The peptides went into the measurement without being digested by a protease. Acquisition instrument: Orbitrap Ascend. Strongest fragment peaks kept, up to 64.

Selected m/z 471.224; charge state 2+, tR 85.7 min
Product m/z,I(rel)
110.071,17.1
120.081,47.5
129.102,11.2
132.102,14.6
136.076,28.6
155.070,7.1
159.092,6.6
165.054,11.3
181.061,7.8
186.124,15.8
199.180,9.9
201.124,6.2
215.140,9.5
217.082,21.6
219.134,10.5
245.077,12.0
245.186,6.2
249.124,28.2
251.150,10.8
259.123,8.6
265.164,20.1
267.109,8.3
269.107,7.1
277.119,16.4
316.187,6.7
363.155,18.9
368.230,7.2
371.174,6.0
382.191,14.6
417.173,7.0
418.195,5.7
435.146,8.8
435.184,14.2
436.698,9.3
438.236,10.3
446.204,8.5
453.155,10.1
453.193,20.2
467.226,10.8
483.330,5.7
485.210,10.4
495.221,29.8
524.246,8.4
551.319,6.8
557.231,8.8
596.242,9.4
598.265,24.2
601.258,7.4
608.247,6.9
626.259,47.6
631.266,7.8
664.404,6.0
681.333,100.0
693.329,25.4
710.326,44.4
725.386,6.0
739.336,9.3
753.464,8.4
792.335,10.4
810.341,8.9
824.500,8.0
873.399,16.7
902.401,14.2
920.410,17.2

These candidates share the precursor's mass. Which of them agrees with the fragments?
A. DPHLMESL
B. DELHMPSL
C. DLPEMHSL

Answer: B

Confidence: 99%
Labelled peaks: immonium H at 110.071; y1 at 132.102; y2-H2O at 201.124; a2 at 217.082; y2 at 219.134; b2 at 245.077; y3 at 316.187; internal LHM at 382.191; internal HMPS at 453.193; a4 at 467.226; b4 at 495.221; a5 at 598.265; b5-H2O at 608.247; b5 at 626.259; b7-H2O at 792.335; b7 at 810.341